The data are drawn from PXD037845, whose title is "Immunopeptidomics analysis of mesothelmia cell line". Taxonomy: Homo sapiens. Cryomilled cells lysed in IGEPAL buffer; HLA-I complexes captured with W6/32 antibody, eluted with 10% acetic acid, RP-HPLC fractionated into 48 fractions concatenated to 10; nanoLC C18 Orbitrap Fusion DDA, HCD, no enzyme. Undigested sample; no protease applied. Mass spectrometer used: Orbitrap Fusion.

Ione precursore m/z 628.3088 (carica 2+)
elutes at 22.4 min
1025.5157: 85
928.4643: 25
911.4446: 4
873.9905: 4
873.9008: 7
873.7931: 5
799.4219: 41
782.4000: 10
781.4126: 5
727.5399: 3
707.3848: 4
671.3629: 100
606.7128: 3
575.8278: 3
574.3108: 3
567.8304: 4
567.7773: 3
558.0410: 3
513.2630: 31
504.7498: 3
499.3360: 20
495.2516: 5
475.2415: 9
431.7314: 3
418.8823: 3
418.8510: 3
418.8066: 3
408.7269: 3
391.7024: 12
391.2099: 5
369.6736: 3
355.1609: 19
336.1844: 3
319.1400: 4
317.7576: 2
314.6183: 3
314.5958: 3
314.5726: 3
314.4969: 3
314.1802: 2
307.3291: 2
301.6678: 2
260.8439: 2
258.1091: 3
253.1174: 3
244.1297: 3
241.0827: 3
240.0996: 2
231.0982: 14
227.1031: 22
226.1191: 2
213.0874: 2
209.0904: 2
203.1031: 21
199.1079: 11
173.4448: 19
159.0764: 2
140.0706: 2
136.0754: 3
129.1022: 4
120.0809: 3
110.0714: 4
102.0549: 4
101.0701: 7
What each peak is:
immonium Q	101.0701
immonium E	102.0549
immonium H	110.0714
immonium Y	136.0754
internal EP-CO	199.1079
a2	203.1031
internal EP-H2O	209.0904
b2-H2O	213.0874
internal QP	226.1191
internal EP	227.1031
b2	231.0982
internal EQ-H2O	240.0996
internal EQ	258.1091
y2	319.1400
y5 2+	336.1844
internal PEQ	355.1609
y6-NH3 2+	391.7024
y3	475.2415
y8-NH3 2+	504.7498
y8 2+	513.2630
y4	574.3108
y5	671.3629
internal PEQPVR	707.3848
y6-NH3	782.4000
y6	799.4219
y7-NH3	911.4446
y7	928.4643
y8	1025.5157
Possible sequences:
1. TEPEQPVRHY (0.99)
Molecular formula: C55H82N16O18
Calculated monoisotopic mass: 1254.5993 Da
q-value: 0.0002
Source protein: MAX gene-associated protein (MGA, Q8IWI9)
Protein positions: 1148-1157
Measured neutral mass: 1254.603 Da
Stretches of unproven order: T1-E2, H9-Y10